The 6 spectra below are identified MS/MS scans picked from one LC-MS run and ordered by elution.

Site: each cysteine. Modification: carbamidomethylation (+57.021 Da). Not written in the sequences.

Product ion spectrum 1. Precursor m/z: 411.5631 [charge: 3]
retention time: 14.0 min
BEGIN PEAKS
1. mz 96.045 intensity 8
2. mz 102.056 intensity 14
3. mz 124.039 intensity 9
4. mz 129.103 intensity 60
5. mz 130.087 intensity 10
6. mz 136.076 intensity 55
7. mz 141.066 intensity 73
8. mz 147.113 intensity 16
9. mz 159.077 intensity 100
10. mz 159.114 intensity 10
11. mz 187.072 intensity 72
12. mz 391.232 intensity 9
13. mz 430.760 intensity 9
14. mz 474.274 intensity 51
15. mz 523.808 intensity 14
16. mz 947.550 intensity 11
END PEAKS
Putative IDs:
1. GEVSGAGRKPFK [0.90]
Mods: none; Elemental formula: C54H89N17O16; Bonds covered: 5 of 11; Precursor neutral mass: 1231.667 Da
Annotation: 147.113 [y1] | 391.232 [y3] | 430.760 [y8^2+] | 947.550 [y9] | 474.274 [y9^2+] | 523.808 [y10^2+] | 187.072 [b2] | 129.103 [y1-18] | 130.087 [y1-17] | 159.077 [a2] | 102.056 [immonium E]

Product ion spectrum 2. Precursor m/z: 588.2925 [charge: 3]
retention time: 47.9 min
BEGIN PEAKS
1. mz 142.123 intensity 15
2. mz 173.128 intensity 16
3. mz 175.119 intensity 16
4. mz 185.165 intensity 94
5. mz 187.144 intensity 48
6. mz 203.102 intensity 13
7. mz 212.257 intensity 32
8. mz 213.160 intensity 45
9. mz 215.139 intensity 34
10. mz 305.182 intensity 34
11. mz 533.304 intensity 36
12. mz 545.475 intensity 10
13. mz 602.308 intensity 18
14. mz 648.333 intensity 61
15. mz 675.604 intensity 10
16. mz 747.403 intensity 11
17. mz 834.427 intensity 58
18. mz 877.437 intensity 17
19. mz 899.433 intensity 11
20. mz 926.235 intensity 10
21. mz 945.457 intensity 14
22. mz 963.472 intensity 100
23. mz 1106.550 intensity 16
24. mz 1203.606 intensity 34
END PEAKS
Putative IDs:
1. ITTEDPTQGFRPDTGK [0.90]
Mods: none; Elemental formula: C75H119N21O28; Bonds covered: 5 of 15; Precursor neutral mass: 1761.856 Da
Annotation: 305.182 [y3] | 877.437 [y8] | 1106.550 [y10] | 1203.606 [y11] | 602.308 [y11^2+] | 215.139 [b2] | 187.144 [a2]
Likely co-fragmented peptide: VLESVDSSIAR (2+), giving 175.119 [y1] | 213.160 [b2] | 533.304 [y5] | 648.333 [y6] | 834.427 [y8] | 963.472 [y9]

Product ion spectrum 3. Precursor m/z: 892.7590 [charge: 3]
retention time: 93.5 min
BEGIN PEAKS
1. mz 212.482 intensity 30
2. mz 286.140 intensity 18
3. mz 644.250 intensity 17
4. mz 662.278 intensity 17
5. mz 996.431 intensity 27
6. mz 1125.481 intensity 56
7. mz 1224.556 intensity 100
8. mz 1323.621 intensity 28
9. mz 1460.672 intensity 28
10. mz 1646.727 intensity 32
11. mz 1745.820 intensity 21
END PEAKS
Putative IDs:
1. VADSGMTVAVVADHVVETENEYNAR [0.90]
Mods: none; Elemental formula: C112H178N32O42S; Bonds covered: 9 of 24; Precursor neutral mass: 2675.255 Da
Annotation: 996.431 [y8] | 1125.481 [y9] | 1224.556 [y10] | 1323.621 [y11] | 1460.672 [y12] | 1646.727 [y14] | 1745.820 [y15] | 286.140 [b3] | 662.278 [b7]

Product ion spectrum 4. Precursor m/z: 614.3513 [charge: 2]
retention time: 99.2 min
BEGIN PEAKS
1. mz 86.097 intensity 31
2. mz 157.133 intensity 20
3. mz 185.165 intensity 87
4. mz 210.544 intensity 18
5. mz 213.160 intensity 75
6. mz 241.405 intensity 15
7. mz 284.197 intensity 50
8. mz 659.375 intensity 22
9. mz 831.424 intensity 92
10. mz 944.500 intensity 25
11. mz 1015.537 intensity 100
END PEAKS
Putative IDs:
1. VLAIGDLLEER [0.90]
Mods: none; Elemental formula: C54H94N14O18; Bonds covered: 4 of 10; Precursor neutral mass: 1226.688 Da
Annotation: 659.375 [y5] | 831.424 [y7] | 944.500 [y8] | 1015.537 [y9] | 213.160 [b2] | 284.197 [b3] | 185.165 [a2] | 86.097 [immonium L/I]

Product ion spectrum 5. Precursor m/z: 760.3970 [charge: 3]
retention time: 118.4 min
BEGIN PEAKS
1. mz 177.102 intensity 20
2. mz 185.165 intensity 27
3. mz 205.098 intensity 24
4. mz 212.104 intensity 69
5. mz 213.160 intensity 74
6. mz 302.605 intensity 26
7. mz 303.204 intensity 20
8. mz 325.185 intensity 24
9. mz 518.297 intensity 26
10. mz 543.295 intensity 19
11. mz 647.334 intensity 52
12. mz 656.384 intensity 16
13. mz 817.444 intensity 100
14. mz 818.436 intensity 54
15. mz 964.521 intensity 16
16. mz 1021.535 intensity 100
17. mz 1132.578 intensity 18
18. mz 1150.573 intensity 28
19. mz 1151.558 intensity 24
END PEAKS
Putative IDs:
1. VLMSVGFAPNIEGFGLENTGVK [0.90]
Mods: none; Elemental formula: C103H163N25O31S; Bonds covered: 8 of 21; Precursor neutral mass: 2278.169 Da
Annotation: 303.204 [y3] | 518.297 [y5] | 647.334 [y6] | 817.444 [y8] | 964.521 [y9] | 1021.535 [y10] | 1150.573 [y11] | 213.160 [b2] | 1132.578 [y11-18] | 185.165 [a2] | 177.102 [internal-GF-28] | 205.098 [internal-GF] | 212.104 [internal-PN] | 325.185 [internal-PNI]

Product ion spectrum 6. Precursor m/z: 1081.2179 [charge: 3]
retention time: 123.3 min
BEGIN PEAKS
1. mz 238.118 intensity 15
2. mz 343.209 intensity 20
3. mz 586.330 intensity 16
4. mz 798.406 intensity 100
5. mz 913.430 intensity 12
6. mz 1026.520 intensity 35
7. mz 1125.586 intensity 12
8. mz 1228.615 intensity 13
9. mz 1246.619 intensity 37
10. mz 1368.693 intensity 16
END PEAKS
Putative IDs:
1. APIGAFESLTSTAPGTVTATGWVLDPDTAAPAR [0.90]
Mods: none; Elemental formula: C144H225N37O48; Bonds covered: 8 of 32; Precursor neutral mass: 3240.632 Da
Annotation: 343.209 [y3] | 586.330 [y6] | 798.406 [y8] | 913.430 [y9] | 1026.520 [y10] | 1125.586 [y11] | 1368.693 [y13] | 1246.619 [b13] | 1228.615 [b13-18]

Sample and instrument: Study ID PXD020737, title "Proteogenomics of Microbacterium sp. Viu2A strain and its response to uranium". The sample under study is from Microbacterium sp. Proteolytic enzyme: trypsin. Data were collected on Q Exactive HF.